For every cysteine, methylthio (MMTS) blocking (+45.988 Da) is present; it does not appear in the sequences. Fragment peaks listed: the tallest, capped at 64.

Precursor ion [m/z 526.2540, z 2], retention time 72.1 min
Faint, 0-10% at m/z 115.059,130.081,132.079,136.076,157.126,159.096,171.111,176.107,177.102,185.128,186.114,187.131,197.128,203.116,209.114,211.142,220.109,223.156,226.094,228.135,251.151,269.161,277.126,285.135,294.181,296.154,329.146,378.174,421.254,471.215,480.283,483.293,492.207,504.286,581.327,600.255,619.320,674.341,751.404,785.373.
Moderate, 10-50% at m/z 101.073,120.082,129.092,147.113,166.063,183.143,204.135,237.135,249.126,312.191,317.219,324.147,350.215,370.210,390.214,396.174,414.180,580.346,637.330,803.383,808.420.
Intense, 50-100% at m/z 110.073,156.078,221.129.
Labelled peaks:
m/z 147.113: y1 +K
m/z 204.135: y2 +G
m/z 390.214: y3 +W
m/z 674.341: y5 +FH
m/z 803.383: y6 +E
m/z 249.126: b2 +TF
m/z 785.373: y6-H2O
m/z 221.129: a2
m/z 414.180: int EFH
m/z 471.215: int FHW
m/z 600.255: int EFHW
m/z 110.073: immonium H
m/z 120.082: immonium F
Proposed sequence: TFEFHWGK
Match confidence: near certain, 98%
PTMs: none
Calculated mass: 1050.4923 Da
Error: +1.1 ppm
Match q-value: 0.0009
Order not fixed by the main ion series: T1-F2, F4-H5
Another precursor seems to contribute: GALGGDVYLGK (2+), giving y3 317.219, y4 480.283, y7 751.404, y8 808.420

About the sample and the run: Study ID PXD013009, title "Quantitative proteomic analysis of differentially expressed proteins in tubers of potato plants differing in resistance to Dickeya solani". The sample was prepared from Solanum tuberosum. Sample conditions: material: tuber tissue. Proteins were proteolysed with trypsin. The instrument used was Q Exactive.